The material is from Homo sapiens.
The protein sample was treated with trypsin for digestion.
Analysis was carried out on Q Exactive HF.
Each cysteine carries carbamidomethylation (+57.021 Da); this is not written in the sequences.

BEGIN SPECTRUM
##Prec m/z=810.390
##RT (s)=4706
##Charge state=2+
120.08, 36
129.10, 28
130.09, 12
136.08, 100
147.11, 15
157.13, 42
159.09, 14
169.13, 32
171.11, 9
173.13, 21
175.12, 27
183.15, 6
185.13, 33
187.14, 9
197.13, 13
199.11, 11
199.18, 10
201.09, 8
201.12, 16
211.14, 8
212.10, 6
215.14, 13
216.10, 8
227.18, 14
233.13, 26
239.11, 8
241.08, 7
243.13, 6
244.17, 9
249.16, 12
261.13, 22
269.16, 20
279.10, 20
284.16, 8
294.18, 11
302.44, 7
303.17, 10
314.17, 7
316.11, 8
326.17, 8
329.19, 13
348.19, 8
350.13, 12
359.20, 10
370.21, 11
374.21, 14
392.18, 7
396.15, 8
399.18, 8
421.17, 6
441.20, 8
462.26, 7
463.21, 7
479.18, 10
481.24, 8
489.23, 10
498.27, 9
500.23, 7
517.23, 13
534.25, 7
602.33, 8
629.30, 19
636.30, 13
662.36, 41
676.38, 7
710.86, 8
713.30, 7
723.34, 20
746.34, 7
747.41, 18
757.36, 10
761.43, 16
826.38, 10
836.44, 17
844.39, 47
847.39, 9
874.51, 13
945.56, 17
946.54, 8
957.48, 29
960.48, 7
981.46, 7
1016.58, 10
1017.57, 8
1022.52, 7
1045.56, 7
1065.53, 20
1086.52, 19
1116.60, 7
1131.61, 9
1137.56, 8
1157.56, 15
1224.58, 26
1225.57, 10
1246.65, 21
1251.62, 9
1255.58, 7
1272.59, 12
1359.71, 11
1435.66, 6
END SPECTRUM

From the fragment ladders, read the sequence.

The precursor is at m/z 810.390, its charge is 2+, and its neutral mass is 1618.765 Da.

y series (read from the C-terminus; start 19.018, water plus a proton):
y2 269.16: +250.14 = possibly H + L/I
y3 370.21: +101.05 = T
y4 498.27: +128.06 = Q
y5 629.30: +131.03 = M
y6 757.36: +128.06 = Q
y7 844.39: +87.03 = S
y8 957.48: +113.09 = L/I
y9 1086.52: +129.04 = E
y10 1157.56: +71.04 = A
y11 1272.59: +115.03 = D
y12 1435.66: +163.07 = Y
Spacing between the final y ion and MH+: 184.11 = possibly A + L/I

b ions: N-terminus first, starting mass one proton (1.007):
b2 185.13: +184.12 = possibly A + L/I
b3 348.19: +163.06 = Y
b4 463.21: +115.02 = D
b5 534.25: +71.04 = A

Result: [184.12 Da]YDAELSQMQT[250.14 Da], incomplete where a mass is shown. Any L could be I.

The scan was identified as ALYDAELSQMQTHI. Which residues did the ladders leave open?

184.12 = AL (calculated 184.121)
250.14 = HI (calculated 250.143)
Calculated mass 1618.766 Da; observed 1618.765 Da.

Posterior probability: 99%
What each peak is: 136.08 immonium Y, 157.13 a2, 185.13 b2, 269.16 y2, 314.17 AEL internal, 316.11 DAE internal, 348.19 b3, 350.13 YDA internal, 370.21 y3, 463.21 b4, 479.18 YDAE internal, 481.24 y4-17, 498.27 y4, 534.25 b5, 629.30 y5, 757.36 y6, 826.38 y7-18, 844.39 y7, 957.48 y8, 1086.52 y9, 1157.56 y10, 1255.58 y11-17, 1272.59 y11, 1435.66 y12